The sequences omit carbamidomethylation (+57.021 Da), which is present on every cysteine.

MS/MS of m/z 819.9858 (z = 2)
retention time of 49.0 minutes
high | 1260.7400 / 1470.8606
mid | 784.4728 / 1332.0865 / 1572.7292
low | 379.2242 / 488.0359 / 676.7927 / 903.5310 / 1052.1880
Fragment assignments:
784.4728 y14++
903.5310 y8
1260.7400 y11
1470.8606 y13
Peptide call: APPLPFLLSSLLQSR
Chance of being right: 90%
Runners-up: none in contention
Modifications: none; Formula: C77H127N19O20; Theoretical neutral mass: 1637.9505 Da; Bonds covered: 4 of 14; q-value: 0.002

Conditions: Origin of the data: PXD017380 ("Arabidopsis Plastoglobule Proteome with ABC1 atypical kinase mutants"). Organism(s): Arabidopsis thaliana. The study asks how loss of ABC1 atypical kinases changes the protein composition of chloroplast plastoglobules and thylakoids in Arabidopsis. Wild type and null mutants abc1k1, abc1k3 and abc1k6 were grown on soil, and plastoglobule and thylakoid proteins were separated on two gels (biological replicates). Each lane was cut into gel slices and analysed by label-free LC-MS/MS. Sample details: strain: Col-0; time: 2.5 weeks growth; medium: soil, 16 hour photoperiod. The digestion used trypsin. Recorded on Q Exactive.